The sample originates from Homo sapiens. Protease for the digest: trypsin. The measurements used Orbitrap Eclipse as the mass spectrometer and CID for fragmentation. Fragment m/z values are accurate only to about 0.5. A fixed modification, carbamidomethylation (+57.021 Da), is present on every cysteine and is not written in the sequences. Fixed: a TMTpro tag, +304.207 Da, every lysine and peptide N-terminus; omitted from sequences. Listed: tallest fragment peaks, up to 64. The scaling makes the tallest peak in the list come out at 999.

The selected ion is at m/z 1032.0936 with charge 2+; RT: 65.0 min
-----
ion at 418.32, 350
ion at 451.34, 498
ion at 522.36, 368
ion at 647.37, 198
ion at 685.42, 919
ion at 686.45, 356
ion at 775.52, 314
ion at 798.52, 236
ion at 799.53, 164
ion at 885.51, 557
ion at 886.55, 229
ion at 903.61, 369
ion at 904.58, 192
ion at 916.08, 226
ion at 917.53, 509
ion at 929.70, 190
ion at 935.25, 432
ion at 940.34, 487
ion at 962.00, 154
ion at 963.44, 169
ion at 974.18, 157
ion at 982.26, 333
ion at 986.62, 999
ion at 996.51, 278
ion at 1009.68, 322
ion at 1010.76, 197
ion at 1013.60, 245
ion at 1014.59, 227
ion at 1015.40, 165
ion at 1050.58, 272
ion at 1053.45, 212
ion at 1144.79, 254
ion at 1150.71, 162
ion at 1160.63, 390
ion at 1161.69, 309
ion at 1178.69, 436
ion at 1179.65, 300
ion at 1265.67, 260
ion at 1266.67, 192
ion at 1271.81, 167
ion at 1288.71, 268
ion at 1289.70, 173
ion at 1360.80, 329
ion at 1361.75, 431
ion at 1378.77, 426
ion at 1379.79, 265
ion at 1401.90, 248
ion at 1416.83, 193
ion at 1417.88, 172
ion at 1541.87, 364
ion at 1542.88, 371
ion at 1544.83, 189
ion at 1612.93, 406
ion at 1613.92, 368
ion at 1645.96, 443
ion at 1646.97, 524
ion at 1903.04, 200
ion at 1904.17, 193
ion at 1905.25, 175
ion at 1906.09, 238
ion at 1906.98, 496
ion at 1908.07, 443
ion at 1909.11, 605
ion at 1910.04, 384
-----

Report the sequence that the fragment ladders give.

The neutral mass of the precursor (m/z 1032.0936, 2+) is 2062.173 Da.

y series | from C-terminus | start H2O + H+ (19.018):
y1 451.34: +432.32 = K(+304.21)
y2 522.36: +71.02 = A
y3 685.42: +163.06 = Y
y4 798.52: +113.10 = L/I
y5 885.51: +86.99 = S
y6 1013.60: +128.09 = Q
y7 1160.63: +147.03 = F
y8 1288.71: +128.08 = Q
y9 1416.83: +128.12 = Q
y10 1544.83: +128.00 = Q
y11 1645.96: +101.13 = T
Subtracting the last y ion from MH+: 417.22 = L/I with the terminal +304.21

b ladder as read from the N-terminus, with a proton (1.007) as the base:
b1 418.32: +417.31 = L/I with the terminal +304.21
b3 647.37: +229.05 = a gap that could be D + N, or Q + T
b4 775.52: +128.15 = Q
b5 903.61: +128.09 = Q
b6 1050.58: +146.97 = F
b7 1178.69: +128.11 = Q
b8 1265.67: +86.98 = S
b9 1378.77: +113.10 = L/I
b10 1541.87: +163.10 = Y
b11 1612.93: +71.06 = A
Delta (MH+ - H2O - last b): 432.24 = K(+304.21)

The matching sequence is ITQQQFQSIYAK, which has a calculated mass of 2062.171 Da. Caveat: nothing in these steps tells L from I.

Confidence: almost certain, 99%
Ions assigned:
451.34	y(1)
522.36	y(2)
685.42	y(3)
798.52	y(4)
885.51	y(5)
1013.60	y(6)
1160.63	y(7)
1288.71	y(8)
1416.83	y(9)
1544.83	y(10)
1645.96	y(11)
418.32	b(1)
647.37	b(3)
775.52	b(4)
903.61	b(5)
1050.58	b(6)
1178.69	b(7)
1265.67	b(8)
1378.77	b(9)
1541.87	b(10)
1612.93	b(11)
996.51	y(6)-NH3
1271.81	y(8)-NH3
1360.80	b(9)-H2O
1361.75	b(9)-NH3
1150.71	a(7)
686.45	y(3) M+1
904.58	b(5) M+1
1161.69	y(7) M+1
1179.65	b(7) M+1
1266.67	b(8) M+1
1289.70	y(8) M+1
1379.79	b(9) M+1
1417.88	y(9) M+1
1542.88	b(10) M+1
1613.92	b(11) M+1
1646.97	y(11) M+1